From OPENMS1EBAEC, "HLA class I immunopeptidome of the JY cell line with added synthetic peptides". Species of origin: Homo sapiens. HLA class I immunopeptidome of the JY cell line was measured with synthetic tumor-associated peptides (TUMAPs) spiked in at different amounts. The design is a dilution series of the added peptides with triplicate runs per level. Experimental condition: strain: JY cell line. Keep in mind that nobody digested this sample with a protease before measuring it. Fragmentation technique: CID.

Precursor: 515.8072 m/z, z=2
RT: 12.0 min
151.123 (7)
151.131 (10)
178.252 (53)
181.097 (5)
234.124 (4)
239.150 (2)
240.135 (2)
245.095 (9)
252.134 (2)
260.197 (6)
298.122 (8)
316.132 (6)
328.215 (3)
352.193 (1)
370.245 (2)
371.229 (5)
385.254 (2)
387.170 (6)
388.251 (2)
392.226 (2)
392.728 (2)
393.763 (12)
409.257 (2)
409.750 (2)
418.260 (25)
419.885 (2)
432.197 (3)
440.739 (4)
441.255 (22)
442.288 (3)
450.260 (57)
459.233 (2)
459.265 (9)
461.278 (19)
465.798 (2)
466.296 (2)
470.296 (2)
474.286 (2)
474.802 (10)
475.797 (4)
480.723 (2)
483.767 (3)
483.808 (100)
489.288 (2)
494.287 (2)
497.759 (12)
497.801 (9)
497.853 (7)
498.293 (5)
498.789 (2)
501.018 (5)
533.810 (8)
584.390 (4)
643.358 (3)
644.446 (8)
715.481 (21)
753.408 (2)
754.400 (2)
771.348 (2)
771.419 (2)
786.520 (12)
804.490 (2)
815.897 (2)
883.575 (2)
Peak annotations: y2 +KL at 260.197, y3 +Q at 388.251, y5 +KK at 644.446, y6 +A at 715.481, y7 +A at 786.520, y7^2+ at 393.763, y8 +P at 883.575, y8^2+ at 442.288, b2 +M[+15.9949]P at 245.095, b3 +A at 316.132, b4 +A at 387.170, b6 +KK at 643.358, b7 +Q at 771.419, b8^2+ +K at 450.260, y3-18 at 370.245, y3-17 at 371.229, y7-17^2+ at 385.254, b2-64 at 181.097, b3-64 at 252.134, b3-18 at 298.122, b7-18 at 753.408, b8-18^2+ at 441.255, prec-64^2+ at 483.808, internal PAA at 240.135
Top candidate: M[+15.9949]PAAKKQKL, confident
PTMs: oxidation on M1
Monoisotopic mass: 1029.6005 Da
Intensity explained: 55%
Bond coverage: 7 of 8
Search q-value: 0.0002
Protein match: Polycomb protein EED (EED, O75530)
Residues whose order the peaks leave open: none